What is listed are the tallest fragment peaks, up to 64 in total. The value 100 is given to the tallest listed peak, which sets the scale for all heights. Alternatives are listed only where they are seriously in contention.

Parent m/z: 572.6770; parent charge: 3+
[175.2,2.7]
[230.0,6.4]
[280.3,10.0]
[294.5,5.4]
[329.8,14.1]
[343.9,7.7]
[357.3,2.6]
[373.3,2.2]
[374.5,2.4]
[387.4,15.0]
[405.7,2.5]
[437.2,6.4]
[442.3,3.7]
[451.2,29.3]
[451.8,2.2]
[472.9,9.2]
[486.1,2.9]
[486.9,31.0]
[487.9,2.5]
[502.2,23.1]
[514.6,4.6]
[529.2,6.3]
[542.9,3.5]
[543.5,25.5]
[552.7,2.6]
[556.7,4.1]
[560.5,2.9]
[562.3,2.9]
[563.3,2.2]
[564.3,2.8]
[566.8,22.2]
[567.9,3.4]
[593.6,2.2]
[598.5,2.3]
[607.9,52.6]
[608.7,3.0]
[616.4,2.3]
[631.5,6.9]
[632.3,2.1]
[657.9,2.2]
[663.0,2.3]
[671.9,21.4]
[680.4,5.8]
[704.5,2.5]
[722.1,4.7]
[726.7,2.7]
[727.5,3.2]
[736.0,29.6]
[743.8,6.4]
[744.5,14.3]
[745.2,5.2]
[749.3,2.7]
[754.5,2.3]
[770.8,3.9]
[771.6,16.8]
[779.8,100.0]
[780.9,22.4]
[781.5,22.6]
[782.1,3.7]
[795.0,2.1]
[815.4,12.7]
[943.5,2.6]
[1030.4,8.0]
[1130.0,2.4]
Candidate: (+229.16)-K(+229.16)VSQALEQQAR, 0.99
Modified residues: a TMT 6/10/11-plex tag on the N-terminus and a TMT 6/10/11-plex tag on K1 | Theoretical neutral mass: 1715.0096 Da | Matched intensity: 48% | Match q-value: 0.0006 | Protein match: Bone marrow stromal antigen 2 (Bst2, Q8R2Q8) | Observed mass: 1715.009 Da | Order not fixed by the main ion series: K1-V2
Annotated peaks: 175.2 = y1 | 502.2 = y4 | 744.5 = y6 | 815.4 = y7 | 943.5 = y8 | 1030.4 = y9 | 387.4 = b3++ | 451.2 = b4++ | 486.9 = b5++ | 543.5 = b6++ | 607.9 = b7++ | 671.9 = b8++ | 736.0 = b9++ | 771.6 = b10++ | 566.8 = p-H2O+++

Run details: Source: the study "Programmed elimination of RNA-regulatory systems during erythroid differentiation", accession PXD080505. The study's record names Homo sapiens and Mus musculus. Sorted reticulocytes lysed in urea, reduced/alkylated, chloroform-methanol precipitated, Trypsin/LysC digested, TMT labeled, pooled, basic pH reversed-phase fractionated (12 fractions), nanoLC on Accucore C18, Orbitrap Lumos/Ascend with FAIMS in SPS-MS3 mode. The sample: material: sorted blood reticulocytes; method: TMT multiplexed, SPS-MS3 with FAIMS; fraction: BPRP fraction 12. Proteins were cut into peptides with trypsin. The peptide ions were fragmented by CID. Fragment masses are of low resolution, good to about 0.5 m/z.